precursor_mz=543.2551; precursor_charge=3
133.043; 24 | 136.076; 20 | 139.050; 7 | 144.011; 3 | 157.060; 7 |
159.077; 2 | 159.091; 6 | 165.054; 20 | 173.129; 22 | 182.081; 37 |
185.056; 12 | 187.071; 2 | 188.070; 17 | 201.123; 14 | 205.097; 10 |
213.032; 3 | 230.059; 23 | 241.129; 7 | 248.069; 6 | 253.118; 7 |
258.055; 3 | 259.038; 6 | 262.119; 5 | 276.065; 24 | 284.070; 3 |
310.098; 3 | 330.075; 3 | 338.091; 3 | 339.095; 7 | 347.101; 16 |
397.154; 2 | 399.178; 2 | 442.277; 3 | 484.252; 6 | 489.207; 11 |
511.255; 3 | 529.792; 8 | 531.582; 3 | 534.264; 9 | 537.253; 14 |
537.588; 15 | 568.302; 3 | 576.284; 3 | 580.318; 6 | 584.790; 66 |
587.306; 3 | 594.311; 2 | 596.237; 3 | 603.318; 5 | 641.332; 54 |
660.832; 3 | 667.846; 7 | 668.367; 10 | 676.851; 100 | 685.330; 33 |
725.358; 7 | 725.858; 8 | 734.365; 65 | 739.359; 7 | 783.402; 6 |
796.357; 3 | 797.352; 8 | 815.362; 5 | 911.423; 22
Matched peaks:
y3+	489.207
y5+	685.330
y7+	911.423
y8++	534.264
y9++	584.790
y10++	641.332
y11++	676.851
y12++	734.365
b2+	276.065
b3+	347.101
y6-H2O+	796.357
y11-H2O++	667.846
y12-H2O++	725.358
b2-H2O+	258.055
b7-NH3+	797.352
a1+	133.043
a2+	248.069
precursor-H2O+++	537.253
internal DA-CO	159.077
internal DA	187.071
internal ALTR	442.277
internal TRPE	484.252
precursor-H2O+++ iso1	537.588
y12-H2O++ iso1	725.858
Top candidate: C(cam)DALTRPEPVH(cam)EF
Reliability: toss-up, 60%
Alternative assignments: C(cam)DALTRPEPVHE(cam)F - long shot, 10%; another sequence or form - long shot, 30%
Precursor neutral mass: 1626.743 Da

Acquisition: In terms of species, the sample is from Mus musculus. Conditions of this sample: strain: HEK293T (expression host); material: purified recombinant ADAMTSL2-Myc-6xHis protein. Digest: chymotrypsin. Spectra were recorded on Q Exactive using HCD fragmentation.